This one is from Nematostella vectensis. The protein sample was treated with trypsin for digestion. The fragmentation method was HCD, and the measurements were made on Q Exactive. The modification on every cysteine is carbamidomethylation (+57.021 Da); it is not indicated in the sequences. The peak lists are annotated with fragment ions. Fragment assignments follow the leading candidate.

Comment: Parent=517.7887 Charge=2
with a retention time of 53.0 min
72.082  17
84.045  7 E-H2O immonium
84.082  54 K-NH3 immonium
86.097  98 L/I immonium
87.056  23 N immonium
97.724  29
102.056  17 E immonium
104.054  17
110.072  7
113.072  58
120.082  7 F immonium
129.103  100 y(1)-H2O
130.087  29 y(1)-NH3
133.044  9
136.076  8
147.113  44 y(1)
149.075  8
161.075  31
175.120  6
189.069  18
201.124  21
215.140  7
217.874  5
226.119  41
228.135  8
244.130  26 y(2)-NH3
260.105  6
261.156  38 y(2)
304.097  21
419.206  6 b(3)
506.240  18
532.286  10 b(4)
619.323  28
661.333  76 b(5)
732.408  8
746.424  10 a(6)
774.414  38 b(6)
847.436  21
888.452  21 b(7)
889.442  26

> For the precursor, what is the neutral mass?
M = (m/z − 1.00728) × 2 = 1033.563 Da.

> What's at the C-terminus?
K = lysine.

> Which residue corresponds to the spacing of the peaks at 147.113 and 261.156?
It works out to 114.043, which fits asparagine (N) (residue mass 114.043).

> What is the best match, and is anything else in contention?
RDFLELNK (confidence 99%)